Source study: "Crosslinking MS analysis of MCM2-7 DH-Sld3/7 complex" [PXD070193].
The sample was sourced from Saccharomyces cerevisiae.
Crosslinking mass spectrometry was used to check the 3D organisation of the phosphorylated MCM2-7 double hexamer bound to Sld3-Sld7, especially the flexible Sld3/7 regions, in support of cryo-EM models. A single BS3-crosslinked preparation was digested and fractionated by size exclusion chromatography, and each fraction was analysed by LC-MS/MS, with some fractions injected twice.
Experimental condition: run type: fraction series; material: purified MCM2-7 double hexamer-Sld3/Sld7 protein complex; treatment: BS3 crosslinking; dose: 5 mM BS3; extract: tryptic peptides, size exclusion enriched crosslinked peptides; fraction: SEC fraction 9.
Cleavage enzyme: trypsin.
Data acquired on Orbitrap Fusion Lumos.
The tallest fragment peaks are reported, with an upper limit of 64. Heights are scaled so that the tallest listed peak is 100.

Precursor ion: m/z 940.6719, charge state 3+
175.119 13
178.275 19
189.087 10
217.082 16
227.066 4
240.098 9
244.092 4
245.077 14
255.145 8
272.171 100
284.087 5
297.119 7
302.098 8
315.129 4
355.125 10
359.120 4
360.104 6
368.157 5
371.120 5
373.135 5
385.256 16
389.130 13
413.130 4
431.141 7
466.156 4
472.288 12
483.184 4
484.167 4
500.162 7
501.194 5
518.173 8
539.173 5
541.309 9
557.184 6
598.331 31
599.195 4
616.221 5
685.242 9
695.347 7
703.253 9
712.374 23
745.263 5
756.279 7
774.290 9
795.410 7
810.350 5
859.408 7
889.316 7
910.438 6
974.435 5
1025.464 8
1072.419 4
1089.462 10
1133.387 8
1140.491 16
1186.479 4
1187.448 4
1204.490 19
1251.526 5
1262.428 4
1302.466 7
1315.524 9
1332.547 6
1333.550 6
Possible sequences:
#1 SEGDEGQADEDEQQDDDM(ox)NGS(ph)SLPR [0.95]
Modified residues: oxidation on M18 and phosphorylation on S21
Formula: C103H159N32O57PS
Matched intensity: 79%
Bond coverage: 16 of 24
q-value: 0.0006
Protein: DNA replication licensing factor MCM6 (MCM6, P53091)
Protein's organism: Saccharomyces cerevisiae
Ion assignments: [(175.119, "y1"), (189.087, "a2"), (217.082, "b2"), (227.066, "internal DE-H2O"), (244.092, "internal QD"), (245.077, "internal DE"), (255.145, "y2-NH3"), (272.171, "y2"), (284.087, "internal EGD-H2O"), (297.119, "internal EGQ-H2O"), (302.098, "internal EGD"), (315.129, "internal EGQ"), (355.125, "internal DEQ-H2O"), (359.120, "internal QDD"), (360.104, "internal DED"), (371.120, "b4-H2O"), (373.135, "internal DEQ"), (385.256, "y3"), (389.130, "b4"), (431.141, "internal EGDE"), (472.288, "y4"), (500.162, "b5-H2O"), (501.194, "internal DEQQ"), (518.173, "b5"), (541.309, "y5-H3PO4"), (557.184, "b6-H2O"), (598.331, "y6-H3PO4"), (685.242, "b7-H2O"), (703.253, "b7"), (712.374, "y7-H3PO4"), (756.279, "b8-H2O"), (774.290, "b8"), (810.350, "y7"), (859.408, "y8-H3PO4"), (889.316, "b9"), (974.435, "y9-H3PO4"), (1072.419, "y9"), (1089.462, "y10-H3PO4"), (1133.387, "b11"), (1187.448, "y10"), (1204.490, "y11-H3PO4"), (1262.428, "b12"), (1302.466, "y11"), (1332.547, "y12-H3PO4"), (1333.550, "y12-H3PO4 M+1")]